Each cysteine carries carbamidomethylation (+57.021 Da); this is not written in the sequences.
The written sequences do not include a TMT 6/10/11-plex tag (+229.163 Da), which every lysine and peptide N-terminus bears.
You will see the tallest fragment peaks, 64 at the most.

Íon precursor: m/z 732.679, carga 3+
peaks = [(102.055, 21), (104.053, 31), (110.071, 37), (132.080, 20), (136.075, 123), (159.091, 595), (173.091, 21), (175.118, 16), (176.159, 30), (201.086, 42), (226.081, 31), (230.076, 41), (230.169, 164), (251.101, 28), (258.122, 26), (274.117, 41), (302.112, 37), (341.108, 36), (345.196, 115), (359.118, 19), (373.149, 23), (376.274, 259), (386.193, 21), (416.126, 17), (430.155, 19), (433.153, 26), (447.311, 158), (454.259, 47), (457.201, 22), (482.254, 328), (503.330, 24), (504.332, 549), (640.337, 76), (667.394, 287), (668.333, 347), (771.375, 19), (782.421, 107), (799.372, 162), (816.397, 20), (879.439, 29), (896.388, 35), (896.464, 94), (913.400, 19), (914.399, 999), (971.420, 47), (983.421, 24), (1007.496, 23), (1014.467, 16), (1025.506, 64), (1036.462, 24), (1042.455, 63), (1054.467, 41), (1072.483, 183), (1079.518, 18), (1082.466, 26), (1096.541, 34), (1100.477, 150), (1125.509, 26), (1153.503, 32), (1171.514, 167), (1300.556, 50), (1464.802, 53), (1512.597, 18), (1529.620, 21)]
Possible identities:
1. DHWMDWAENDYGAK (prob. 99%)
PTMs: only the fixed ones
Bonds covered: 13 of 13
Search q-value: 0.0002
From protein: Uncharacterized protein (NEMVEDRAFT_v1g130842, A7ST97)
Peak identities: immonium E at 102.055 | immonium M at 104.053 | immonium H at 110.071 | immonium Y at 136.075 | immonium W at 159.091 | AE-CO internal at 173.091 | AE internal at 201.086 | ND internal at 230.076 | intact tag at 230.169 | WA internal at 258.122 | DW-CO internal at 274.117 | DW internal at 302.112 | END-H2O internal at 341.108 | b(1) at 345.196 | END internal at 359.118 | DWA internal at 373.149 | y(1) at 376.274 | AEND internal at 430.155 | WMD internal at 433.153 | y(2) at 447.311 | a(2) at 454.259 | b(2) at 482.254 | y(3) at 504.332 | a(3) at 640.337 | y(4) at 667.394 | b(3) at 668.333 | a(4) at 771.375 | y(5) at 782.421 | b(4) at 799.372 | y(6)-NH3 at 879.439 | b(5)-H2O at 896.388 | y(6) at 896.464 | b(5) at 914.399 | y(7)-H2O at 1007.496 | y(7) at 1025.506 | a(6) at 1072.483 | y(8)-NH3 at 1079.518 | b(6)-H2O at 1082.466 | y(8) at 1096.541 | b(6) at 1100.477 | b(7)-H2O at 1153.503 | b(7) at 1171.514 | b(8) at 1300.556 | b(10)-NH3 at 1512.597 | b(10) at 1529.620

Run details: The sample is from Nematostella vectensis. Recorded for this sample: material: decellularized mesoglea (extracellular matrix). Digest: trypsin. Recorded on Q Exactive.